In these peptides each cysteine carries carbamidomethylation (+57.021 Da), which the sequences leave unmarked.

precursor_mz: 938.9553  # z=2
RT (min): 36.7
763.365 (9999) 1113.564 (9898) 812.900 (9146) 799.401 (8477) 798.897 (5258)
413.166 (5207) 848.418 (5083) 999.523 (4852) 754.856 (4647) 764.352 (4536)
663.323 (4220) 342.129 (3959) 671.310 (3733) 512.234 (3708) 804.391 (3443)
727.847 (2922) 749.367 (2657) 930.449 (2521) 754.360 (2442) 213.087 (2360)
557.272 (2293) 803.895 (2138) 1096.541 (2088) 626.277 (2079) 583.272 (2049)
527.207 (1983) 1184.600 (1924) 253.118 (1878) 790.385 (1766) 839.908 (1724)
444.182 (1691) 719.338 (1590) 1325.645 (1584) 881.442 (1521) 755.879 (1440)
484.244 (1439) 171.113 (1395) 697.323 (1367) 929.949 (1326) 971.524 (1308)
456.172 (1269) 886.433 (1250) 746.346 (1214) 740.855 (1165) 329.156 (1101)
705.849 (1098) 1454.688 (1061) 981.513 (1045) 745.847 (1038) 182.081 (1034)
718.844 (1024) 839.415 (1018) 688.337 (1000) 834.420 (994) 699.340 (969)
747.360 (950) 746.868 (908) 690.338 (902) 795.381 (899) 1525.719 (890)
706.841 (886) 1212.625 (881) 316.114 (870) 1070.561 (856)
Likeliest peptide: N(+0.98)GRDLNKSINPDEAVAY
Reliability: 0.99
Modifications: deamidation on N1 | Formula: C79H125N23O30 | Monoisotopic mass: 1875.8963 Da | Precursor error: -0.1 ppm | Matched intensity: 79% | Bonds covered: 14 of 16 | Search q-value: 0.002 | Measured neutral mass: 1875.896 Da | Order not fixed by the main ion series: G2-R3, P11-D12
Ions assigned: 171.113 is int AV, 182.081 is y1, 213.087 is int PD, 253.118 is y2, 316.114 is int DEA, 329.156 is b3, 342.129 is int PDE, 413.166 is int PDEA, 444.182 is b4, 456.172 is int NPDE, 512.234 is int PDEAV, 557.272 is b5, 583.272 is int PDEAVA, 663.323 is b12++, 671.310 is b6, 718.844 is b13-H2O++, 719.338 is b13-NH3++, 727.847 is b13++, 754.360 is b14-H2O++, 754.856 is b14-NH3++, 763.365 is b14++, 764.352 is y7, 799.401 is b7, 803.895 is b15-H2O++, 804.391 is b15-NH3++, 812.900 is b15++, 839.415 is b16-H2O++, 839.908 is b16-NH3++, 848.418 is b16++, 881.442 is y16++, 886.433 is b8, 929.949 is precursor-H2O++, 930.449 is precursor-NH3++, 971.524 is a9, 981.513 is b9-H2O, 999.523 is b9, 1096.541 is b10-NH3, 1113.564 is b10, 1325.645 is b12, 1454.688 is b13, 1525.719 is b14

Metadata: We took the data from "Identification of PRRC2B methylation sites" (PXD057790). The sample originates from Homo sapiens. Proteins were digested with chymotrypsin. The fragmentation method was HCD, and the measurements were made on Q Exactive.